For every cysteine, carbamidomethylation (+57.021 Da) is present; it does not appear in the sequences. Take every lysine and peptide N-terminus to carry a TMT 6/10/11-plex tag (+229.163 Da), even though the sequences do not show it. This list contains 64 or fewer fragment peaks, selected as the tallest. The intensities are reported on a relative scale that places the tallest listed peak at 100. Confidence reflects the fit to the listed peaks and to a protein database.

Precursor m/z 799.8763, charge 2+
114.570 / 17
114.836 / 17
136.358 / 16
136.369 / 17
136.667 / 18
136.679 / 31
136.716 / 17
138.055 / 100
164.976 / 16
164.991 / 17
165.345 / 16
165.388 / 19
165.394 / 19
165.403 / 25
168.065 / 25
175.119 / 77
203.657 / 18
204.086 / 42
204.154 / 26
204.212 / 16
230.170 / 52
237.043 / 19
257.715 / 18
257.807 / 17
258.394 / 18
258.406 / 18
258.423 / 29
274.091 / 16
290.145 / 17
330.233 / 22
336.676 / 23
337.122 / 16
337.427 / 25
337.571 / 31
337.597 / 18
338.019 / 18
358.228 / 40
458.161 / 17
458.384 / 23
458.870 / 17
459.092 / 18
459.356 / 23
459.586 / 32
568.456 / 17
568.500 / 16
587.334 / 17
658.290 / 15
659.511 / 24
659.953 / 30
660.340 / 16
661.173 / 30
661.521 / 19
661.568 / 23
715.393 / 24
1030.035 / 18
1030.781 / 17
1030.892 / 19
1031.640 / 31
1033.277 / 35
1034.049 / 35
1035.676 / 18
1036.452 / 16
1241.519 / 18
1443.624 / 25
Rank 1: QTQQACFSEDR (90%)
Explained intensity: 17%
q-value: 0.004
Species: Mus musculus
Residues whose order the peaks leave open: T2-Q3, A5-E9
Fragment assignments:
y1	175.119
tag ion	230.170
y2	290.145
a1	330.233
b1	358.228
b3	587.334
b4	715.393
y10	1241.519

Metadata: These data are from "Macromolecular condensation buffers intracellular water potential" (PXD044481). The sample under study is from Mus musculus. Primary mouse lung fibroblasts were adapted for two weeks to different temperatures and medium osmolarities to study proteome and phosphoproteome adaptation to changes in water potential. Ten samples (five conditions in duplicate) were TMT-labelled, pooled and fractionated. The sample: material: primary lung fibroblasts; tmt channels: control, hypoosmotic, hyperosmotic, low temperature, high temperature (duplicates) mixed in one run. Cleaved with trypsin. MS2 spectra: HCD, acquired on Q Exactive.